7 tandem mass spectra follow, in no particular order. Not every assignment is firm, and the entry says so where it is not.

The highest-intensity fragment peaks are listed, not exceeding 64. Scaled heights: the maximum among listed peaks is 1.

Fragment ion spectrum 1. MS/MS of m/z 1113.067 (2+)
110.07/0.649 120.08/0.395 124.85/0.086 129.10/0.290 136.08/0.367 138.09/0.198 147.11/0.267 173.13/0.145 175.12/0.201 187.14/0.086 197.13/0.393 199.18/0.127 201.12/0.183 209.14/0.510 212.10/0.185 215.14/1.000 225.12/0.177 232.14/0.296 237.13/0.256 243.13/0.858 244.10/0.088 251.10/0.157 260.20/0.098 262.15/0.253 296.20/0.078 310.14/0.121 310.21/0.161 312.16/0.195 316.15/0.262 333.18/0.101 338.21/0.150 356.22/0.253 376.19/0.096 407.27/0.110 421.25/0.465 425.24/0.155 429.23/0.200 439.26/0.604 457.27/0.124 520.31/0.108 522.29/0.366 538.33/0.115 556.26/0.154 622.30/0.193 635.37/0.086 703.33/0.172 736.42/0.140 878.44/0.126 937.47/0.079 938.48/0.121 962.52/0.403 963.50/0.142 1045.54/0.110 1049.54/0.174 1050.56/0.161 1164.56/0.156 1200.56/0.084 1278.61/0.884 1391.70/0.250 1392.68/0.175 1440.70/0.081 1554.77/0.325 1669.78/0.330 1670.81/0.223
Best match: ELLTVDYLNDSPETIDFIK (99%)
Modified residues: none | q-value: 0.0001 | Order not fixed by the main ion series: E1-L2, P12-E13
Assignments: 120.08: imm(F), 129.10: y1-H2O, 136.08: imm(Y), 147.11: y1, 173.13: internal TV-CO, 201.12: internal TV, 215.14: a2, 225.12: b2-H2O, 243.13: b2, 260.20: y2, 316.15: internal TVD, 338.21: b3-H2O, 356.22: b3, 407.27: y3, 429.23: internal LTVD, 439.26: b4-H2O, 457.27: b4, 522.29: y4, 538.33: b5-H2O, 556.26: internal PETID, 635.37: y5, 703.33: internal PETIDF, 736.42: y6, 962.52: y8, 1049.54: y9, 1164.56: y10, 1278.61: y11, 1391.70: y12, 1554.77: y13, 1669.78: y14

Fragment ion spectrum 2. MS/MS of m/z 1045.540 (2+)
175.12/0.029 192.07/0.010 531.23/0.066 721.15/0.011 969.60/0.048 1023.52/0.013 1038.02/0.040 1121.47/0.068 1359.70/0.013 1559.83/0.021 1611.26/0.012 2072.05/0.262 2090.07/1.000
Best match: QRMDSLC[+71.0371]TDVTPAIILSR (60%)
Assignments: 175.12: y1, 531.23: b4, 969.60: y9, 1121.47: b9, 1359.70: y12, 1559.83: y14, 2090.07: prec

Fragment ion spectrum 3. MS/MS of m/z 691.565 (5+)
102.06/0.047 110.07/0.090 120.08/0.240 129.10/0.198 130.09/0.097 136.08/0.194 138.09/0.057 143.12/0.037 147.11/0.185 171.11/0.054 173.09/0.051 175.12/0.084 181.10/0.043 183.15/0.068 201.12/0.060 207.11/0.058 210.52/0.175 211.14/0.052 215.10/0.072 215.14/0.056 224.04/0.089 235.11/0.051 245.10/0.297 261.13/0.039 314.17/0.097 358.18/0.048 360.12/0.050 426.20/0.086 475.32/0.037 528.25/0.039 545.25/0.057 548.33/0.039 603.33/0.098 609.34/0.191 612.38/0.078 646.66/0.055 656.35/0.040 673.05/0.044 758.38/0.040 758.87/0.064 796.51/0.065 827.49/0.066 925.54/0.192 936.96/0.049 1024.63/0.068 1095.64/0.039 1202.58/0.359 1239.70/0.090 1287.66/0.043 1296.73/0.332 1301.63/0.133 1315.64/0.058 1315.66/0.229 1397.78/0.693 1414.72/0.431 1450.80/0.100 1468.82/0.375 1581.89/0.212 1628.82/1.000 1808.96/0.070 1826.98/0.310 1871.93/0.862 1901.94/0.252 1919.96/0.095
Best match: LPSDVEEREFIVVDPM(ox)LATGGSAVEAIHSLKK (98%)
Modified residues: oxidation on M16 | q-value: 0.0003 | Order not fixed by the main ion series: L1-P2, S3-E9, V13-D14, P15-M16, G21-S22, A26-I27, S29-K31
Assignments: 102.06: imm(E), 110.07: imm(H), 120.08: imm(F), 129.10: y1-H2O, 130.09: y1-NH3, 143.12: internal AV-CO, 147.11: y1, 171.11: internal AV, 173.09: internal AT, 183.15: a2, 201.12: internal SL, 211.14: b2, 215.10: internal DV, 245.10: internal PM(ox), 261.13: internal M(ox)L, 314.17: internal VVD, 358.18: internal PM(ox)L, 360.12: internal DPM(ox), 475.32: y4, 528.25: b9²⁺, 548.33: y10²⁺, 609.34: y18³⁺, 612.38: y5, 796.51: y7, 925.54: y8, 936.96: b16²⁺, 1024.63: y9, 1095.64: y10, 1202.58: b10, 1239.70: y12, 1287.66: a11, 1296.73: y13, 1315.66: b11, 1397.78: y14, 1414.72: b12, 1450.80: y15-H2O, 1468.82: y15, 1581.89: y16, 1628.82: b14, 1808.96: y18-NH3

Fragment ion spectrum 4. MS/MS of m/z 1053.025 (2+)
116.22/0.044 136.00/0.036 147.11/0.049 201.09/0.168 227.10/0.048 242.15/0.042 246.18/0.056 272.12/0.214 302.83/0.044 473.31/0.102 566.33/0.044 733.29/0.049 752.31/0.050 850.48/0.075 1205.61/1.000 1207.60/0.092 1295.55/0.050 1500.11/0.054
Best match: EAALSNNSIPEEVYDNLVK (90%)
Modified residues: none | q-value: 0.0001 | Order not fixed by the main ion series: E1-A2, L4-I9, P10-E12, V13-D15, N16-L17
Assignments: 147.11: y1, 201.09: b2, 227.10: internal PE, 246.18: y2, 272.12: b3, 473.31: y4, 850.48: y7, 1205.61: y10

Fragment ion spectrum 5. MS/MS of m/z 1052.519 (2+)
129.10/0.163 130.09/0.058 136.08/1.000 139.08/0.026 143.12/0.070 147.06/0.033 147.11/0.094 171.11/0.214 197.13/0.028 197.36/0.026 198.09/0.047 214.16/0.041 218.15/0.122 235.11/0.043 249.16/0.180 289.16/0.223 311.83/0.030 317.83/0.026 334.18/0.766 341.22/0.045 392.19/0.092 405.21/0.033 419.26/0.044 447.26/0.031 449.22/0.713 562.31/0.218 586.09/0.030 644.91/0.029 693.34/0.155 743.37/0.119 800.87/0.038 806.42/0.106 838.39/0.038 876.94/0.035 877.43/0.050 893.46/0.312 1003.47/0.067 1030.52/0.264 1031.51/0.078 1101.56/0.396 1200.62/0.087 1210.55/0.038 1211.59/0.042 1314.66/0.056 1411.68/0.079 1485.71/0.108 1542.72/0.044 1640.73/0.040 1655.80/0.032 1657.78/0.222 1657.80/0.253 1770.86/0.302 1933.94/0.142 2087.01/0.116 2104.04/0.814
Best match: VAYIGDGNNVAHSLMIGC[+71.0371]AK (90%)
Assignments: 129.10: y1-H2O, 130.09: y1-NH3, 136.08: imm(Y), 143.12: a2, 147.11: y1, 171.11: b2, 218.15: y2, 235.11: internal AY, 334.18: b3, 392.19: y3, 405.21: internal AYIG, 419.26: a4, 447.26: b4, 449.22: y4, 562.31: y5, 693.34: y6, 743.37: y14²⁺, 800.87: y15²⁺, 806.42: y7, 876.94: y17-H2O²⁺, 877.43: y17-NH3²⁺, 893.46: y8, 1003.47: b10, 1030.52: y9, 1101.56: y10, 1200.62: y11, 1211.59: b12, 1314.66: y12, 1411.68: b14, 1485.71: y14, 1542.72: b15, 1640.73: y16-NH3, 1655.80: b16, 1657.78: y16, 1770.86: y17, 1933.94: y18, 2104.04: prec

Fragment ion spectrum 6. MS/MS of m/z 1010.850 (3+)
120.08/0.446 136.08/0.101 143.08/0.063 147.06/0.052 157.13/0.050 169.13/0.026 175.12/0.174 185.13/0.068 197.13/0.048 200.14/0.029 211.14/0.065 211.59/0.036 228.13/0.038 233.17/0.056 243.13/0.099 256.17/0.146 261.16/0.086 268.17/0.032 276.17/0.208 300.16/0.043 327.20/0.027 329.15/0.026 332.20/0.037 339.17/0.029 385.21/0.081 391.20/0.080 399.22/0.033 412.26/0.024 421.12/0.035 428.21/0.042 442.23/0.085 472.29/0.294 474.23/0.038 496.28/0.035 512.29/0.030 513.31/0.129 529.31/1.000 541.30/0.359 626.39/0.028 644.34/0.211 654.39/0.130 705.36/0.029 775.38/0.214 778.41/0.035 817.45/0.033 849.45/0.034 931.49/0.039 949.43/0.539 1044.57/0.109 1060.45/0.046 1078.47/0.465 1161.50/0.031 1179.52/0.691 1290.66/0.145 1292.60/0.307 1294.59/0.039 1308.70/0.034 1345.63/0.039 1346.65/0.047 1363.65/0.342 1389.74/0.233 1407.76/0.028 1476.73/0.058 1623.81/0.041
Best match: AALEGVIYNLYTVFLALTEC[+71.0371]MDGPVTR (90%)
Assignments: 120.08: imm(F), 136.08: imm(Y), 143.08: b2, 157.13: internal AL-CO, 169.13: internal PV-CO, 175.12: y1, 185.13: internal AL, 197.13: internal PV, 228.13: y4-NH3²⁺, 233.17: internal FL-CO, 243.13: internal LE, 256.17: b3, 261.16: internal FL, 276.17: y2, 300.16: internal LEG, 332.20: internal FLA, 385.21: b4, 391.20: internal IYN, 399.22: internal LEGV, 442.23: b5, 472.29: y4, 512.29: y5-NH3, 513.31: a6, 529.31: y5, 541.30: b6, 644.34: y6, 775.38: y7, 817.45: b8, 931.49: b9, 949.43: y8, 1044.57: b10, 1060.45: y9-H2O, 1078.47: y9, 1161.50: y10-H2O, 1179.52: y10, 1290.66: b12-H2O, 1292.60: y11, 1345.63: y12-H2O, 1363.65: y12, 1389.74: b13-H2O, 1407.76: b13, 1476.73: y13

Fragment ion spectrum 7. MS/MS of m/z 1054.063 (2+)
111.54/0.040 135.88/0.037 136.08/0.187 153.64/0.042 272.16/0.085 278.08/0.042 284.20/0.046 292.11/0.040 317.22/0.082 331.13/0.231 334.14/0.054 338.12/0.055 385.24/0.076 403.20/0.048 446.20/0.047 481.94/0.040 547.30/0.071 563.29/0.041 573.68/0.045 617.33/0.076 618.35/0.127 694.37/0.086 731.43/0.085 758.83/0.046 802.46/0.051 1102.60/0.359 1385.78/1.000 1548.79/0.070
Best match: IGITC[+71.0371]YPSVGGSGIIATELGK (90%)
Assignments: 136.08: imm(Y), 272.16: internal GIT, 284.20: b3, 317.22: y3, 338.12: internal C[+71.0371]Y, 385.24: b4, 547.30: y5, 618.35: y6, 731.43: y7, 1102.60: y12, 1385.78: y15

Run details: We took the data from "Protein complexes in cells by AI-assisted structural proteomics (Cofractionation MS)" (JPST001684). Sample: Bacillus subtilis subsp. subtilis str. 168. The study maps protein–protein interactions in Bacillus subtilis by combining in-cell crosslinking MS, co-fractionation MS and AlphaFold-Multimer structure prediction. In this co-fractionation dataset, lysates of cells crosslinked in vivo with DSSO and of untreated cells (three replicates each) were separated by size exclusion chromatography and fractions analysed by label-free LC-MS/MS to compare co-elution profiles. The digestion used trypsin. The mass spectrometer used for acquisition was Q Exactive.